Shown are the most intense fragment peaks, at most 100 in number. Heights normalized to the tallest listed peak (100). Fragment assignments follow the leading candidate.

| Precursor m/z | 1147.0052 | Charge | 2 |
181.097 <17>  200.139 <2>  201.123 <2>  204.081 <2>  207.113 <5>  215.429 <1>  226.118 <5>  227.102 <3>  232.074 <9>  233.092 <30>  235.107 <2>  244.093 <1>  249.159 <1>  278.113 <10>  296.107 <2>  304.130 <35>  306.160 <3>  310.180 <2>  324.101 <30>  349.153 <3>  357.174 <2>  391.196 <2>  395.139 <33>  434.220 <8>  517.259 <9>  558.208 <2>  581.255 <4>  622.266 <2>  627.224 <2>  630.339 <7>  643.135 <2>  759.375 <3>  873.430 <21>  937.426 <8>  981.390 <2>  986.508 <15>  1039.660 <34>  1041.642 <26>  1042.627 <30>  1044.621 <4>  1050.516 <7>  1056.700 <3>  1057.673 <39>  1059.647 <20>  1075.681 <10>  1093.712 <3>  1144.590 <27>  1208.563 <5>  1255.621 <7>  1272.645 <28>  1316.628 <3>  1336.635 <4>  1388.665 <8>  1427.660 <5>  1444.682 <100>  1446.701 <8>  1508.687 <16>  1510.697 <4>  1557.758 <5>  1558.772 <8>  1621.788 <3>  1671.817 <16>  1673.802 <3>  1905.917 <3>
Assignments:
- y2, 306.160
- y3, 434.220
- y4, 581.255
- y7, 937.426
- y8, 1050.516
- y10, 1208.563
- y11, 1336.635
- y13, 1508.687
- y14, 1621.788
- b2, 324.101
- b3, 395.139
- b4, 558.208
- y4-64, 517.259
- y5-64, 630.339
- y7-64, 873.430
- y8-64, 986.508
- y11-64, 1272.645
- y13-64, 1444.682
- y15-64, 1671.817
- y17-64, 1905.917
- a2, 296.107
Candidate sequences: {"YC[Carbamidomethyl]AYNIGDQSAINELM[Oxidation]QMR": 0.99}
Theoretical neutral mass: 2291.9973 Da
Matched intensity: 45%
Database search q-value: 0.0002
Species: Homo sapiens
Order not shown by the fragments: Y1-C2, G7-D8, S10-A11, N13-L15, M18-R19

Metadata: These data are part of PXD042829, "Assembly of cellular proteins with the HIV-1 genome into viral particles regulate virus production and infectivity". The sample was sourced from Homo sapiens. Digestion enzyme: trypsin. MS instrument: Q Exactive. The software merged each recognised isotope cluster into one peak at charge 1.